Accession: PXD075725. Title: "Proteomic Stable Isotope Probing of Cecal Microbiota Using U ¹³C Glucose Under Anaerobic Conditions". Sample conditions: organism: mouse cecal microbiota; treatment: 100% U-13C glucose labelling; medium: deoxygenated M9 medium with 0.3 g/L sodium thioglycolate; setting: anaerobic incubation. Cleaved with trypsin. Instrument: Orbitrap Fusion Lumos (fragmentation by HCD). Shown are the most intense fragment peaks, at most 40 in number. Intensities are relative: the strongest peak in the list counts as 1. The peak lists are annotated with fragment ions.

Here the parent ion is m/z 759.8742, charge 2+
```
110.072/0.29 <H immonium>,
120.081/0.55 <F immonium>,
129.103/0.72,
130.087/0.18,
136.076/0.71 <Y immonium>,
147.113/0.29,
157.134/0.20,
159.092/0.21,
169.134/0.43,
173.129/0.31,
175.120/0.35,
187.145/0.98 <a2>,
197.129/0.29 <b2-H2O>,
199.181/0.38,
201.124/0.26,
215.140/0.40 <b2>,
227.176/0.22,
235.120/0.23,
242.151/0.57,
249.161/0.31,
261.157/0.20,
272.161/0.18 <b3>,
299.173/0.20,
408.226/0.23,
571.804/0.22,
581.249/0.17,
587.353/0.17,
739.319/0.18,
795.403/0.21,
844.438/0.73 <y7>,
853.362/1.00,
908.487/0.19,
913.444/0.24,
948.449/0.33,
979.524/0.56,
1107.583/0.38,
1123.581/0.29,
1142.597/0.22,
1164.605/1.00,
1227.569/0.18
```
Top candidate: TLGTAAC[Carbamidomethyl]PPYHIAF (low, 40%)
Measured neutral mass: 1517.734 Da